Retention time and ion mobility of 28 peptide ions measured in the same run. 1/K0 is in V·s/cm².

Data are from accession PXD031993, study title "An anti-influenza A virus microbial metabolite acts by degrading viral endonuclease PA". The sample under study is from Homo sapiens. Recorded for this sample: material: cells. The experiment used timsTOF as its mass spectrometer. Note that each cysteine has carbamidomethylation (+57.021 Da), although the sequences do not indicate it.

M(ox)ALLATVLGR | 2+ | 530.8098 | 58.2 min | 0.864
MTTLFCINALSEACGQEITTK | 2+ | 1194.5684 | 74.5 min | 1.306
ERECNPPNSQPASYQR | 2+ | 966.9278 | 8.1 min | 1.125
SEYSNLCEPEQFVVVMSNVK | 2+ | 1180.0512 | 76.1 min | 1.269
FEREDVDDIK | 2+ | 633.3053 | 17.2 min | 0.962
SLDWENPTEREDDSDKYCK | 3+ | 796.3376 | 28.4 min | 0.950
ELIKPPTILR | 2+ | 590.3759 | 44.4 min | 0.955
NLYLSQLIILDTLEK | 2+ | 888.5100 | 87.3 min | 1.137
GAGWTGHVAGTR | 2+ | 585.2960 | 13.0 min | 0.936
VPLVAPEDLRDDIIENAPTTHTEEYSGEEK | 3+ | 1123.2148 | 59.3 min | 1.111
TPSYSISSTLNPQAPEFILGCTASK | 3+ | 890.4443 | 73.9 min | 1.004
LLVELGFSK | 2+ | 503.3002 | 58.9 min | 0.849
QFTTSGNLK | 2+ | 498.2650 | 35.3 min | 0.868
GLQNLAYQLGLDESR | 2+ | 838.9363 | 66.8 min | 1.069
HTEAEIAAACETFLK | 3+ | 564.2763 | 44.6 min | 0.891
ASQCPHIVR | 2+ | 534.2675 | 8.2 min | 0.885
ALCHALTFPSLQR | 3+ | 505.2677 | 47.8 min | 0.791
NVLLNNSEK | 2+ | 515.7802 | 16.7 min | 0.872
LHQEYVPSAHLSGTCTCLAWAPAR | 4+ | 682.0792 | 46.1 min | 0.959
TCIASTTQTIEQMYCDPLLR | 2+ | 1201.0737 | 73.8 min | 1.308
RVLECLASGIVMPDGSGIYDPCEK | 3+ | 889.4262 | 64.3 min | 0.974
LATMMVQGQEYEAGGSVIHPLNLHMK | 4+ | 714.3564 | 56.8 min | 0.938
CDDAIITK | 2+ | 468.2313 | 15.2 min | 0.827
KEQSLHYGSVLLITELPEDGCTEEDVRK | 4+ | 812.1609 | 54.4 min | 1.028
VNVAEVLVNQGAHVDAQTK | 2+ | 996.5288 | 48.7 min | 1.304
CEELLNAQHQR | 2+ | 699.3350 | 12.8 min | 1.014
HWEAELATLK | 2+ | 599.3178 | 38.1 min | 0.927
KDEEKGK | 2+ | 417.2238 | 0.4 min | 0.767